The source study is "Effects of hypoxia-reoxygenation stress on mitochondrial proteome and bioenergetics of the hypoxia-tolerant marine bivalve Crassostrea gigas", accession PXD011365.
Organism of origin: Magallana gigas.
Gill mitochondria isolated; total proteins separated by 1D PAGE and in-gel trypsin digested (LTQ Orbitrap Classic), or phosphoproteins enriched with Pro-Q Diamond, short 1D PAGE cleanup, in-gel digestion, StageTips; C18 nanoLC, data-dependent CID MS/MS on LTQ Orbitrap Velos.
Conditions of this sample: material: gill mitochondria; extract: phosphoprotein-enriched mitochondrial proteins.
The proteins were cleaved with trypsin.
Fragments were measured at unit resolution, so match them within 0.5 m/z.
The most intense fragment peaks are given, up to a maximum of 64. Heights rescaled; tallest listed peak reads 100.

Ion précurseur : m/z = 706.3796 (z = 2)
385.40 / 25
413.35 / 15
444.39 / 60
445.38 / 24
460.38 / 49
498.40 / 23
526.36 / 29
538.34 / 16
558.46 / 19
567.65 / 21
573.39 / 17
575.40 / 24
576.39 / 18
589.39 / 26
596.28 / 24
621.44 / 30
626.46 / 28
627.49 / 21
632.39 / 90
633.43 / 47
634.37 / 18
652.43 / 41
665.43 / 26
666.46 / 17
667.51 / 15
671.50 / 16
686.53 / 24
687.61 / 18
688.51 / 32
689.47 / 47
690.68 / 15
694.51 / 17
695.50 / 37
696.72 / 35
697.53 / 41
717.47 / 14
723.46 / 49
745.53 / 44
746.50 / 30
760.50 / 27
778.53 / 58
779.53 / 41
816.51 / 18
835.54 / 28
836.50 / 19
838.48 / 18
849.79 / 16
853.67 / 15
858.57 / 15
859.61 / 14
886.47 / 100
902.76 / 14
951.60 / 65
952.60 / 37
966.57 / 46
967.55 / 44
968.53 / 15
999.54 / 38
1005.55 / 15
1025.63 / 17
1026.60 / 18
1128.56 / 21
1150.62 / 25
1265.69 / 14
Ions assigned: 538.34 [y4], 652.43 [y5 +N], 723.46 [y6 +A], 886.47 [y7 +Y], 999.54 [y8 +I], 1128.56 [y9 +E], 621.44 [y10(2+) +L], 413.35 [b4], 526.36 [b5 +I], 689.47 [b6 +Y], 760.50 [b7 +A], 1150.62 [b10 +NYL], 1265.69 [b11 +D], 671.50 [b6-H2O], 385.40 [a4], 498.40 [a5], 697.53 [precursor-H2O(2+)]
What it could be:
* GILEIYANYLDK (prob. 99%)
Mods: none
Intensity explained: 30%
Bond coverage: 9 of 11
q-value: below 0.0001
Protein: BtpA family membrane complex biogenesis protein (A0A8W8JV69)
Protein positions: 128-139